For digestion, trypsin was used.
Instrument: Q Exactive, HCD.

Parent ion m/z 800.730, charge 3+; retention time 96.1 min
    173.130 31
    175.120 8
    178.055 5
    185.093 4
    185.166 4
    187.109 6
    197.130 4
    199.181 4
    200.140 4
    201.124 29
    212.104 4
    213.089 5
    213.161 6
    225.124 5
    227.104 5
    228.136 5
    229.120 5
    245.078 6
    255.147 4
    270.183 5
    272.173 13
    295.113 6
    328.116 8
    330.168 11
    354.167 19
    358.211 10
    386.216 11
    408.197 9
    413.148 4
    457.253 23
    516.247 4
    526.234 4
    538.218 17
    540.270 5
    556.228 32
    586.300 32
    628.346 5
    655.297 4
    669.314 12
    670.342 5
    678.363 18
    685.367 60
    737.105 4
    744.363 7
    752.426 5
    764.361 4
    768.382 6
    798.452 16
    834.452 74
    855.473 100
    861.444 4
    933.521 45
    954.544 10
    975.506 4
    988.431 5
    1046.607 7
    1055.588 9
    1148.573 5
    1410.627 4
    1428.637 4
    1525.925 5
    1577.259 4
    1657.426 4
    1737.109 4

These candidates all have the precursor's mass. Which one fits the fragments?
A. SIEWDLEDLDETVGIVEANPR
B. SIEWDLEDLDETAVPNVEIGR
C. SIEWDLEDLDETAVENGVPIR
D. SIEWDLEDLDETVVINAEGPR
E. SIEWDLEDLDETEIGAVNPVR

A: SIEWDLEDLDETVGIVEANPR. Totals of matched b and y ions: 15 for A, 8 for B, 8 for C, 10 for D and 8 for E.

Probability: 99%
Ion assignments: 173.130 a2, 175.120 y1, 185.166 internal IV-CO, 201.124 b2, 212.104 internal NP, 213.161 internal IV, 229.120 internal DL, 245.078 internal ED, 255.147 y2-NH3, 270.183 internal VGI, 272.173 y2, 330.168 b3, 386.216 y3, 457.253 y4, 516.247 b4, 586.300 y5, 685.367 y6, 744.363 b6, 798.452 y7, 855.473 y8, 954.544 y9, 988.431 b8, 1055.588 y10, 1428.637 b12-H2O